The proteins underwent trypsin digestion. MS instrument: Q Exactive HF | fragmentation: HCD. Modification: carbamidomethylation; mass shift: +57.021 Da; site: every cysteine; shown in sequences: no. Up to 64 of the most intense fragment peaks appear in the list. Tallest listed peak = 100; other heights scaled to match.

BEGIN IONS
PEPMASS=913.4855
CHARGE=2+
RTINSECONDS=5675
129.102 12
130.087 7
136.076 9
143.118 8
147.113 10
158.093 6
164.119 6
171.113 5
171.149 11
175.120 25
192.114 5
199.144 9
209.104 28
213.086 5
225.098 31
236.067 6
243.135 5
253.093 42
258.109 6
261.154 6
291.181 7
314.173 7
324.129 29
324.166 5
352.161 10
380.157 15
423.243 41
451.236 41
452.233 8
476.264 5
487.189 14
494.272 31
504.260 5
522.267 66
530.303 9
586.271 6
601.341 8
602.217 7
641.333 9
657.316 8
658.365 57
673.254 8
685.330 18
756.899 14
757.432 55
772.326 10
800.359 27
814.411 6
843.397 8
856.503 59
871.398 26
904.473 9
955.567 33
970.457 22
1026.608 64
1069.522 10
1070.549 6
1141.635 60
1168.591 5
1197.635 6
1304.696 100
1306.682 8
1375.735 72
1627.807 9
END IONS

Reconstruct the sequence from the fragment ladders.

Precursor m/z 913.4855 at 2+ works out to 1824.956 Da neutral mass.

y ladder as read from the C-terminus, with water plus a proton (19.018) as the base:
y1 175.120: +156.102 = R
y? 530.303: +355.183 = a stretch of undetermined residues
y? 601.341: +71.038 = A
y? 658.365: +57.024 = G
y? 757.432: +99.067 = V
y? 856.503: +99.071 = V
y? 955.567: +99.064 = V
y? 1026.608: +71.041 = A
y? 1141.635: +115.027 = D
y? 1304.696: +163.061 = Y
y? 1375.735: +71.039 = A
y? 1627.807: +252.072 = possibly D + H (order not shown)
From the end of the y ladder to the whole peptide (MH+): 198.16 = possibly V + V

Series: b; read from: N-terminus; start: a proton (1.007):
b2 199.144: +198.137 = possibly V + V
b3 314.173: +115.029 = D
b4 451.236: +137.063 = H
b5 522.267: +71.031 = A
b6 685.330: +163.063 = Y
b7 800.359: +115.029 = D
b8 871.398: +71.039 = A
b9 970.457: +99.059 = V
b10 1069.522: +99.065 = V
b11 1168.591: +99.069 = V

That gives <gap 198.137>DHAYDAVVVGA<gap 355.183>R; these steps do not settle the rest.

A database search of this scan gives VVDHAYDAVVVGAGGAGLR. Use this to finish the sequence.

VV accounts for the 198.137 gap (calc. 198.137).
GGAGL accounts for the 355.183 gap (calc. 355.186).
Calculated mass 1824.948 Da; observed 1824.956 Da.

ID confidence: high, 99%
What each peak is:
| m/z | ion |
|---|---|
| 175.12 | y(1) |
| 530.30 | y(6) |
| 601.34 | y(7) |
| 658.37 | y(8) |
| 757.43 | y(9) |
| 856.50 | y(10) |
| 955.57 | y(11) |
| 1026.61 | y(12) |
| 1141.64 | y(13) |
| 1304.70 | y(14) |
| 1375.74 | y(15) |
| 756.90 | y(16)(2+) |
| 1627.81 | y(17) |
| 814.41 | y(17)(2+) |
| 199.14 | b(2) |
| 314.17 | b(3) |
| 451.24 | b(4) |
| 522.27 | b(5) |
| 685.33 | b(6) |
| 800.36 | b(7) |
| 871.40 | b(8) |
| 970.46 | b(9) |
| 1069.52 | b(10) |
| 1168.59 | b(11) |
| 158.09 | y(1)-NH3 |
| 641.33 | y(8)-NH3 |
| 504.26 | b(5)-H2O |
| 171.15 | a(2) |
| 494.27 | a(5) |
| 843.40 | a(8) |
| 904.47 | p-H2O(2+) |
| 143.12 | internal AV-CO |
| 171.11 | internal AV |
| 209.10 | internal HA |
| 225.10 | internal DH-CO |
| 253.09 | internal DH |
| 324.13 | internal DHA |
| 352.16 | internal VDH |
| 136.08 | immonium Y |